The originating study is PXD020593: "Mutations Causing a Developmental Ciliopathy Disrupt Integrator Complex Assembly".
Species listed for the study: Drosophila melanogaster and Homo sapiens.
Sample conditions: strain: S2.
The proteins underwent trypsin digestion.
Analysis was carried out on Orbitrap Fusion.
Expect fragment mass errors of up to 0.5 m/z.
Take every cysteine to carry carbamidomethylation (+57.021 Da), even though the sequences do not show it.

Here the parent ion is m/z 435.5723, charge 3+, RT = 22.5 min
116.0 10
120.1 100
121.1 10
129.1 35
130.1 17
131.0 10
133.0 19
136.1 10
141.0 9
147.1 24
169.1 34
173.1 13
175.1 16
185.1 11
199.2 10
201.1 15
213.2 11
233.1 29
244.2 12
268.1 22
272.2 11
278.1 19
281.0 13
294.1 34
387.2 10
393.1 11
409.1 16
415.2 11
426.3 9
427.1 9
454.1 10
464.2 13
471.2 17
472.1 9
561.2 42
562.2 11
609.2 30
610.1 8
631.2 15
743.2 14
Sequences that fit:
1. DKNICLPAVFK (confidence 99%)
PTMs: only the fixed ones; Mass error: -0.6 ppm; Matched intensity: 46%; Backbone bonds with an ion: 8 of 10; Observed mass: 1303.695 Da; Residues whose order the peaks leave open: D1-K2, N3-I4
Marked peaks:
imm(F): 120.1
y(1)-H2O: 129.1
y(1): 147.1
b(2): 244.2
y(5)(2+): 281.0
y(2): 294.1
y(3): 393.1
b(4)-NH3: 454.1
y(4): 464.2
b(4): 471.2
y(5): 561.2
y(5) iso1: 562.2
b(5): 631.2